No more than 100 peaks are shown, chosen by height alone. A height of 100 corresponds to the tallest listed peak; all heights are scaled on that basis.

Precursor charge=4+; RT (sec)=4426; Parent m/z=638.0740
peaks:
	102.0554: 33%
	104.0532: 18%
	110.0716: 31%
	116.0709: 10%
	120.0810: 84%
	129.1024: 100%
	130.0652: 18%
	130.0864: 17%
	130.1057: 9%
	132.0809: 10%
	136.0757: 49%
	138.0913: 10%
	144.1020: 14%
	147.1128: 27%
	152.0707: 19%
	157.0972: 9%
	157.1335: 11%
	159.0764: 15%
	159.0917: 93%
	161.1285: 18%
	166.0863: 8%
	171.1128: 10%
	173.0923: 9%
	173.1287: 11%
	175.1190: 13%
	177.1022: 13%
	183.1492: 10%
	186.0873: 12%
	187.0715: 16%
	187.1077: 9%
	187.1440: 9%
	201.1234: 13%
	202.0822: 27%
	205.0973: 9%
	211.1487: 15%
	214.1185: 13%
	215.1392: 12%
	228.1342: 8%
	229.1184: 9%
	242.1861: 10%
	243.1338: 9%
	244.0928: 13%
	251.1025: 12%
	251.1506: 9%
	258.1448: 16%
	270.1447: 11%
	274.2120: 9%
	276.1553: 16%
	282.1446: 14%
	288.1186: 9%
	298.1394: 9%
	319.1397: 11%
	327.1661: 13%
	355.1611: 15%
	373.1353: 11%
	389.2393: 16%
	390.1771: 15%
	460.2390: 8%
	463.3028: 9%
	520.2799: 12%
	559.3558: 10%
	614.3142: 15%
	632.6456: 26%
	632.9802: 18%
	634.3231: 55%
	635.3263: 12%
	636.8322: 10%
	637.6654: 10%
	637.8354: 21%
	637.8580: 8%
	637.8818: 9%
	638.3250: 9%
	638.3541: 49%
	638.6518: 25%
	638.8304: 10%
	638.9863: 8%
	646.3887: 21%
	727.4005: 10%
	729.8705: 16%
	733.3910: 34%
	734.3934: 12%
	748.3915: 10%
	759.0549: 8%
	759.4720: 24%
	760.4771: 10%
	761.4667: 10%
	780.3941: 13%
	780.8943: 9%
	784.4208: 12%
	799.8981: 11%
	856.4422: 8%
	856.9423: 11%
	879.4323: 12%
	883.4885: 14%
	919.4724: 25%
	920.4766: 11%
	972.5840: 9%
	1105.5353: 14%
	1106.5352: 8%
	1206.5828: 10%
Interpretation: LKNEEIGVGFNAATGEWVNMIEK - 0.99
PTMs: none; Molecular formula: C113H177N29O36S; Calculated mass: 2548.2632 Da; Error: +1.5 ppm; Explained intensity: 45%; Cleavages seen: 14 of 22; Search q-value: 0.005; Species: Bacillus subtilis; Neutral mass: 2548.267 Da
Assigned peaks: y1 at 147.1128, y2 at 276.1553, y3 at 389.2393, y4 at 520.2799, y5 at 634.3231, y6 at 733.3910, y7 at 919.4724, y7^2 at 460.2390, y9 at 1105.5353, y10 at 1206.5828, b2 at 242.1861, b5 at 614.3142, b6 at 727.4005, b7 at 784.4208, b8 at 883.4885, y1-H2O at 129.1024, y1-NH3 at 130.0864, y2-H2O at 258.1448, internal-GVG at 214.1185, internal-TGE at 288.1186, internal-GFN at 319.1397, internal-NEE at 373.1353, internal-GFNA at 390.1771, E immonium at 102.0554, M immonium at 104.0532, F immonium at 120.0810, W immonium at 159.0917, y1-H2O iso1 at 130.1057, y5 iso1 at 635.3263, y6 iso1 at 734.3934, y7 iso1 at 920.4766, y9 iso1 at 1106.5352

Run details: The sample originates from Bacillus subtilis subsp. subtilis str. 168. Protease used: trypsin. Measured on Q Exactive HF.